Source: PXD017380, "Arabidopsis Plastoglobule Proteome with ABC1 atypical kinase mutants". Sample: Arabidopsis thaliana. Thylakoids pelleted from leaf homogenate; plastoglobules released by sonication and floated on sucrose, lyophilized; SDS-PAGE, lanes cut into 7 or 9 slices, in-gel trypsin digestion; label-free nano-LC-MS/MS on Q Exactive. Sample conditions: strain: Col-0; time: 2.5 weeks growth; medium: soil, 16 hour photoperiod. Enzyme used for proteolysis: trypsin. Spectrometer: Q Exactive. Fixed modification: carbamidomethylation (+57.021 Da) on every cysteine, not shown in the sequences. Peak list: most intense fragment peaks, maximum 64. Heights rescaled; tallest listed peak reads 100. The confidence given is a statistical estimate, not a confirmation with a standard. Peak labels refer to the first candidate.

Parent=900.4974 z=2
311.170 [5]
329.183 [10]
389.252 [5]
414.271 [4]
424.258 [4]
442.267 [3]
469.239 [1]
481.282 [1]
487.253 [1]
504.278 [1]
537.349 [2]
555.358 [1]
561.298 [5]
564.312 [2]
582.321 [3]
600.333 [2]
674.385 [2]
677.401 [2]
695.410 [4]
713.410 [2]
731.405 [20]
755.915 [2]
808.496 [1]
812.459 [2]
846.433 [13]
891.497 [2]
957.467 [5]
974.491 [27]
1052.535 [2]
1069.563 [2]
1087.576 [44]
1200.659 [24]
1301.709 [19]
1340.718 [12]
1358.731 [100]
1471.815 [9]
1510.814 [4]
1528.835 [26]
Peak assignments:
311.170,b4-H2O
329.183,b4
389.252,y3
414.271,a5
424.258,b5-H2O
442.267,b5
481.282,b6-H2O
487.253,y4-NH3
504.278,y4
561.298,y5
582.321,b7-H2O
600.333,b7
674.385,y6
695.410,b8-H2O
731.405,y7
755.915,y15-H2O++
808.496,b9-H2O
812.459,y16-H2O++
846.433,y8
891.497,parent-H2O++
957.467,y9-NH3
974.491,y9
1069.563,y10-H2O
1087.576,y10
1200.659,y11
1301.709,y12
1340.718,y13-H2O
1358.731,y13
1471.815,y14
1510.814,y15-H2O
1528.835,y15
Leading candidate: SAIGIGTLLQDGLGDTIR (99%)
Modified residues: none
Explained intensity: 97%
Order not fixed by the main ion series: S1-I3, T16-R18